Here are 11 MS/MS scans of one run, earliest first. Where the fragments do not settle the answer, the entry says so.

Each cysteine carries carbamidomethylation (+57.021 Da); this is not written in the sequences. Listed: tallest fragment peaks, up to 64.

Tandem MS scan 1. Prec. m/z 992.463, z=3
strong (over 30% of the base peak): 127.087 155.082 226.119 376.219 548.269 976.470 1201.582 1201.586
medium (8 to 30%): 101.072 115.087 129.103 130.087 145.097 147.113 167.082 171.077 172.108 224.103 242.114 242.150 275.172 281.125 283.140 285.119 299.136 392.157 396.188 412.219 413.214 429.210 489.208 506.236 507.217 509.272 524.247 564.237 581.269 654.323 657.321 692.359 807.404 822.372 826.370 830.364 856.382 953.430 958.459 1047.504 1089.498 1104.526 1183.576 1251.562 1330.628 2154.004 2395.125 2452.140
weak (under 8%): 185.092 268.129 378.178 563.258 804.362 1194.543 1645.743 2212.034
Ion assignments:
- y13, 1201.582
- a2, 127.087
- b2, 155.082
- y4, 376.219
- int(PQ), 226.119
- y6, 548.269
- b3-H2O, 224.103
- b6, 524.247
- b3, 242.114
- int(P[Oxidation]K), 242.150
- y1, 147.113
- b4-H2O, 281.125
- int(GPQ), 283.140
- b4, 299.136
- int(P[Oxidation]KGN), 413.214
- y23, 2154.004
- int(PP[Oxidation]GP[Oxidation]K), 509.272
- y3, 275.172
- b6-H2O, 506.236
- y1-H2O, 129.103
- b13, 1089.498
- b6-NH3, 507.217
- int(P[Oxidation]GP[Oxidation]K), 412.219
- y26, 2395.125
- y27, 2452.140
- b7, 581.269
- immonium Q, 101.072
- b10, 822.372
- b15, 1330.628
- int(P[Oxidation]GN), 285.119
- b7-NH3, 564.237
- int(PS-H2O), 167.082
- y1-NH3, 130.087
- int(P[Oxidation]G), 171.077
- y13-H2O, 1183.576
- b5, 396.188
- int(GPP[Oxidation]), 268.129
- b10-H2O, 804.362
- b7-H2O, 563.258
- int(PS), 185.092
- b5-H2O, 378.178
Sequences that fit:
- GPSGPQGPSGPP[Oxidation]GP[Oxidation]KGNSGEP[Oxidation]GAP[Oxidation]GNKGDTGAK, 30%
Observed mass: 2974.367 Da

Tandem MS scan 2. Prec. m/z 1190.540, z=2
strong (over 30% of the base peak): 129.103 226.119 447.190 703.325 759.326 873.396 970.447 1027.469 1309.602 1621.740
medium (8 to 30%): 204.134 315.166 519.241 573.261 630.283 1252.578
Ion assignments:
- y10, 970.447
- y1-H2O, 129.103
- y11, 1027.469
- b8, 759.326
- y9, 873.396
- int(PQ), 226.119
- y18, 1621.740
- y14, 1309.602
- y7, 703.325
- b6, 573.261
- y5, 519.241
- y13, 1252.578
- b7, 630.283
- y3-H2O, 315.166
- y2, 204.134
Sequences that fit:
- GESGNKGEP[Oxidation]GAAGPQGPP[Oxidation]GPSGEEGK, 35%
Observed mass: 2379.065 Da

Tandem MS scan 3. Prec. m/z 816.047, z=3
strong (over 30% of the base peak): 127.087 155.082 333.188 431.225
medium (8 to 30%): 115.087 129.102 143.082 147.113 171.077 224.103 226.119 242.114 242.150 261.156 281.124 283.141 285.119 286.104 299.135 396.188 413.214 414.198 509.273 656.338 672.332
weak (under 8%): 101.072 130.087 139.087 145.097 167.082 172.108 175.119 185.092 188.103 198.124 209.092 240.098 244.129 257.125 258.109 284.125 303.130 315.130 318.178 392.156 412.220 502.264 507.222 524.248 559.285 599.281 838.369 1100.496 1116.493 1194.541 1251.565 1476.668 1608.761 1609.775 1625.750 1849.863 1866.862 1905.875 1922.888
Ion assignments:
- y4, 431.225
- a2, 127.087
- b2, 155.082
- int(GP[Oxidation]), 171.077
- int(GP[Oxidation]-CO), 143.082
- y7, 672.332
- int(PQ), 226.119
- int(P[Oxidation]GN), 285.119
- y1-H2O, 129.102
- b3, 242.114
- y4-NH3, 414.198
- b3-H2O, 224.103
- int(GPQ), 283.141
- y4-H2O, 413.214
- y2, 261.156
- b4-H2O, 281.124
- b4, 299.135
- y1, 147.113
- b5, 396.188
- y2-NH3, 244.129
- int(GP[Oxidation]S-H2O), 240.098
- y17 13C, 1609.775
- int(PS-H2O), 167.082
- y21-NH3, 1905.875
- immonium Q, 101.072
- y1-NH3, 130.087
- y12, 1116.493
- y3, 318.178
- b6-NH3, 507.222
- int(GP[Oxidation]SG), 315.130
- y21, 1922.888
- b6, 524.248
- int(GP[Oxidation]S), 258.109
- y17, 1608.761
- int(PS), 185.092
- b10, 838.369
- y6, 559.285
- y5, 502.264
- int(PQ-CO), 198.124
Sequences that fit:
- GPSGPQGP[Oxidation]SGPP[Oxidation]GPKGNSGEP[Oxidation]GAP[Oxidation]GNK, 55%
Observed mass: 2445.119 Da

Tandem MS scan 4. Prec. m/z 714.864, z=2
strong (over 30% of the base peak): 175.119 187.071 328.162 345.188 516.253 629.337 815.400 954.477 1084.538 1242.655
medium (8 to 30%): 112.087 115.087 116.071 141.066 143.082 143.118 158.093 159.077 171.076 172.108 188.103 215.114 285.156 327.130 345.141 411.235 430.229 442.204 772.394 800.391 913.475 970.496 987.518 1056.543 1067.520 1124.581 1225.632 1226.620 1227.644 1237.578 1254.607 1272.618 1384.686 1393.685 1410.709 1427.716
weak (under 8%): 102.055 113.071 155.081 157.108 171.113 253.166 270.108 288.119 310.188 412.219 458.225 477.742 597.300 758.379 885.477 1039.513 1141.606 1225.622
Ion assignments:
- y12, 1242.655
- y3-NH3, 328.162
- y1, 175.119
- y8, 815.400
- b11, 1084.538
- y6, 629.337
- y3, 345.188
- b2, 187.071
- y9-NH3, 954.477
- y5, 516.253
- int(P[Oxidation]G), 171.076
- b8, 800.391
- y1-NH3, 158.093
- a2, 159.077
- immonium R-NH3, 112.087
- y11-NH3, 1124.581
- int(IGN), 285.156
- a11, 1056.543
- b4-H2O, 327.130
- b13, 1254.607
- b10, 970.496
- y4-NH3, 442.204
- a13, 1226.620
- int(P[Oxidation]G-CO), 143.082
- a8, 772.394
- y12-NH3, 1225.632
- b9, 913.475
- b4, 345.141
- y2-NH3, 215.114
- a5, 430.229
- int(GL-CO), 143.118
- b11-NH3, 1067.520
- b13-NH3, 1237.578
- int(GL), 171.113
- y11, 1141.606
- y7, 758.379
- y1-H2O, 157.108
- b3, 288.119
- b5, 458.225
- b3-H2O, 270.108
- b6-NH3, 597.300
- immonium E, 102.055
- a9, 885.477
- y9-NH3(2+), 477.742
Sequences that fit:
- GETGLRGEIGNP[Oxidation]GR, 75%
Observed mass: 1427.713 Da

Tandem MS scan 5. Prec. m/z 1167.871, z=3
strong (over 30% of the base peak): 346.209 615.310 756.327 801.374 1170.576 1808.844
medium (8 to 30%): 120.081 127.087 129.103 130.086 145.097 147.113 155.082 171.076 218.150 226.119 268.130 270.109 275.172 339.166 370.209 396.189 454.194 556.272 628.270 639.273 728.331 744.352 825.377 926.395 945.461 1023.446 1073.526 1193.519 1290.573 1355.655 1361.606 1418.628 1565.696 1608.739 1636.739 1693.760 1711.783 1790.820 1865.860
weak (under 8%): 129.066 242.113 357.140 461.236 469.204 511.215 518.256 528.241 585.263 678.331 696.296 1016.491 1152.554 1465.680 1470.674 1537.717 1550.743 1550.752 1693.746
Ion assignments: -
Sequences that fit: unidentified
Observed mass: 3500.591 Da

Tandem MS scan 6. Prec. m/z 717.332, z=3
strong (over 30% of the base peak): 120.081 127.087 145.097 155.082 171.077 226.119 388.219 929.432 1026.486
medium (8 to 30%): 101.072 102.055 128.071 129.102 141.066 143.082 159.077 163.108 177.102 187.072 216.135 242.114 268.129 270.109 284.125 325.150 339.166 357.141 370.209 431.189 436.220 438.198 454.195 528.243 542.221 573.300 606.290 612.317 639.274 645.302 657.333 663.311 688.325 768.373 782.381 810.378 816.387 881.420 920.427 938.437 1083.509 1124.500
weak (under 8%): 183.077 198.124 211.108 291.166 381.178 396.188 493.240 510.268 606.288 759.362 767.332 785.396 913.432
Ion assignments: -
Sequences that fit: no reliable match
Observed mass: 2148.974 Da

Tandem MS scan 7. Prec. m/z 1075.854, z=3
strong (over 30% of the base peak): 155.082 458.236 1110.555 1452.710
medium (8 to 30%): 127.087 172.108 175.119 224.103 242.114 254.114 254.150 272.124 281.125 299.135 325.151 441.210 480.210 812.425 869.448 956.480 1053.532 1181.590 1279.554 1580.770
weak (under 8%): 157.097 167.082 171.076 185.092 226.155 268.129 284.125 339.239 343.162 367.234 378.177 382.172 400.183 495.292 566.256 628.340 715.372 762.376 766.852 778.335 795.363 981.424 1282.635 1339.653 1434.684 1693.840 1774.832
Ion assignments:
- y16, 1452.710
- y12, 1110.555
- y4, 458.236
- b2, 155.082
- y11, 1053.532
- int(PGV), 254.150
- a2, 127.087
- y18, 1580.770
- y13, 1181.590
- y9, 869.448
- y8, 812.425
- b4, 299.135
- b14, 1279.554
- int(P[Oxidation]GT), 272.124
- y1, 175.119
- int(P[Oxidation]GT-H2O), 254.114
- b4-H2O, 281.125
- b3-H2O, 224.103
- y10, 956.480
- y4-NH3, 441.210
- b3, 242.114
- int(GPP[Oxidation]G), 325.151
- y19, 1693.840
- y15, 1339.653
- int(P[Oxidation]G), 171.076
- int(PGVL), 367.234
- int(PGVLGA), 495.292
- b5-H2O, 378.177
- int(AP[Oxidation]GT), 343.162
- b7, 566.256
- int(P[Oxidation]GTAG), 400.183
- y16-H2O, 1434.684
- y6, 628.340
- int(PS-H2O), 167.082
- y14, 1282.635
- int(PS), 185.092
- int(GV), 157.097
- y7, 715.372
- int(GPP[Oxidation]), 268.129
- b17(2+), 766.852
- y17(2+), 762.376
- int(P[Oxidation]GP[Oxidation]), 284.125
Sequences that fit:
- GPSGPP[Oxidation]GP[Oxidation]DGNKGEPGVLGAP[Oxidation]GTAGPSGPSGLPGER, 35%
- GPSGPP[Oxidation]GPDGNKGEP[Oxidation]GVLGAP[Oxidation]GTAGPSGPSGLPGER, 35%
These differ only in where the modification sits.
Observed mass: 3224.540 Da

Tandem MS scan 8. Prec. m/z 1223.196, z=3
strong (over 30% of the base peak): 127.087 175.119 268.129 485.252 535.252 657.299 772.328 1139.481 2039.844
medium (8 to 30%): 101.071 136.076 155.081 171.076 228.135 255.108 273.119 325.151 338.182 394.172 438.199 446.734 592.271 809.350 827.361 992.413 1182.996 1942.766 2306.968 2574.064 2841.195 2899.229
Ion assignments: -
Sequences that fit: unidentified
Observed mass: 3666.566 Da

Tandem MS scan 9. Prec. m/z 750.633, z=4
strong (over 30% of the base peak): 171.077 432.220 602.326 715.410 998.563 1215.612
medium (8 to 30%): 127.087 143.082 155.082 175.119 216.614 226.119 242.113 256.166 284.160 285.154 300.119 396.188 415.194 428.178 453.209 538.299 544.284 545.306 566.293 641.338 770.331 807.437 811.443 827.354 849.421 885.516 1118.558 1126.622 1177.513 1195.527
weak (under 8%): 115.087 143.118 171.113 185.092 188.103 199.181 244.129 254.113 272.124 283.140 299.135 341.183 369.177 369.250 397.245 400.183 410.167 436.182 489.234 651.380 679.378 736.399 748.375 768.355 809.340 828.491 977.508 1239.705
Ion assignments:
- y6, 602.326
- y4, 432.220
- int(P[Oxidation]G), 171.077
- y10, 998.563
- y7, 715.410
- y4-NH3, 415.194
- int(P[Oxidation]GI), 284.160
- b10, 827.354
- b5, 428.178
- int(P[Oxidation]G-CO), 143.082
- y12, 1126.622
- int(P[Oxidation]GPQ), 396.188
- y5, 545.306
- b14, 1195.527
- int(GEP[Oxidation]), 300.119
- int(P[Oxidation]GPQGL), 566.293
- y1, 175.119
- y4(2+), 216.614
- b9, 770.331
- b2, 155.082
- int(PQ), 226.119
- y9, 885.516
- a2, 127.087
- b3, 242.113
- int(P[Oxidation]GPQG), 453.209
- b14-H2O, 1177.513
- int(GL), 171.113
- int(P[Oxidation]GT), 272.124
- int(GLP[Oxidation]G), 341.183
- a5, 400.183
- int(GPQ), 283.140
- int(GL-CO), 143.118
- b5-H2O, 410.167
- b10-H2O, 809.340
- y13, 1239.705
- b4, 299.135
- int(PP[Oxidation]GT), 369.177
- int(P[Oxidation]GT-H2O), 254.113
- y8, 828.491
- int(P[Oxidation]GIL), 397.245
- int(PS), 185.092
Sequences that fit:
- GPSGEP[Oxidation]GTAGPP[Oxidation]GTP[Oxidation]GPQGLLGAP[Oxidation]GILGLP[Oxidation]GSR, 65%
Observed mass: 2998.503 Da

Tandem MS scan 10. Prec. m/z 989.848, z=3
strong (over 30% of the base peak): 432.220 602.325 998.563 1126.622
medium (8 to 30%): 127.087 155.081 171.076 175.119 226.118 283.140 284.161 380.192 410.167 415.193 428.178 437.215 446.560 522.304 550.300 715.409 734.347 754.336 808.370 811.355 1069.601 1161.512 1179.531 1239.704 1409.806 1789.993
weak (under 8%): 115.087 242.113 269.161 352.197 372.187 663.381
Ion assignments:
- y10, 998.563
- y12, 1126.622
- y4, 432.220
- y6, 602.325
- y7, 715.409
- b14, 1179.531
- y13, 1239.704
- int(P[Oxidation]G), 171.076
- b5, 428.178
- int(PGPQ), 380.192
- int(P[Oxidation]GI), 284.161
- y11, 1069.601
- int(GPQ), 283.140
- int(PGPQGL), 550.300
- b2, 155.081
- y4-NH3, 415.193
- b14-H2O, 1161.512
- int(PGPQG), 437.215
- b10, 811.355
- y15, 1409.806
- a2, 127.087
- int(PQ), 226.118
- b9, 754.336
- b5-H2O, 410.167
- y1, 175.119
- b3, 242.113
Sequences that fit:
- GPSGEPGTAGPP[Oxidation]GTPGPQGLLGAP[Oxidation]GILGLP[Oxidation]GSR, 35%
Observed mass: 2966.522 Da

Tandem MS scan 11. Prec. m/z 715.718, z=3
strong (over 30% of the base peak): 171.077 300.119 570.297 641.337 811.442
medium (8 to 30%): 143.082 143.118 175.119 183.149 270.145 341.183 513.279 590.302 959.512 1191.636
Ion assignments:
- y7, 641.337
- int(P[Oxidation]G), 171.077
- y6, 570.297
- y9, 811.442
- int(GEP[Oxidation]), 300.119
- y5, 513.279
- a2, 143.118
- y1, 175.119
- b4, 341.183
- int(P[Oxidation]GV), 270.145
- int(P[Oxidation]G-CO), 143.082
Sequences that fit:
- GLP[Oxidation]GVAGSLGEP[Oxidation]GPLGIAGPP[Oxidation]GAR, 35%
Observed mass: 2144.132 Da

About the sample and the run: The sample derives from Equus caballus. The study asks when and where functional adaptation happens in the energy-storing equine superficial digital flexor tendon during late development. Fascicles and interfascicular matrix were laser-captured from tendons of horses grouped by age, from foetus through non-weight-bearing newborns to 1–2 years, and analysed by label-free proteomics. Conditions of this sample: material: superficial digital flexor tendon fascicles; time: 0-1 month. The digest was prepared with trypsin. Acquisition instrument: Q Exactive.